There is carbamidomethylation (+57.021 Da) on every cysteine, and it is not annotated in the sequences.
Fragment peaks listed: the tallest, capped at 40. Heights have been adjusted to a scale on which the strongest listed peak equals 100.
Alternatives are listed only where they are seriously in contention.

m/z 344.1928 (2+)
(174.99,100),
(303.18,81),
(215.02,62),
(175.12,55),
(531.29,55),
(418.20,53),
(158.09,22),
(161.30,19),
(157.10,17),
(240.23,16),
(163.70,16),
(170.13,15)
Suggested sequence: GVLDAGR
Est. probability: 0.99
Other contenders: -
Intensity explained: 55% | Cleavages seen: 4 of 6 | Order not fixed by the main ion series: G1-V2, A5-G6
Matched peaks: 157.10 b2; 158.09 y1-NH3; 175.12 y1; 303.18 y3; 418.20 y4; 531.29 y5

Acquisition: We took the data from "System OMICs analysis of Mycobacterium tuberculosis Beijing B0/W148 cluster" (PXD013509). Species sampled: Mycobacterium tuberculosis. Proteogenomic and multi-omics characterisation of Mycobacterium tuberculosis strain RUS_B0, a representative of the Beijing B0/W148 cluster, compared with reference strain H37Rv. Label-free proteomics of cultured cells was combined with genome and RNA-seq data to find expression differences, correct gene start sites and identify new genes; the H37Rv proteome came from a separate dataset. Sample details: material: cells; medium: Middlebrook 7H9 with OADC; extract: whole-cell lysate, in-gel trypsin digest. Digestion: trypsin. The instrument in this experiment was Q Exactive.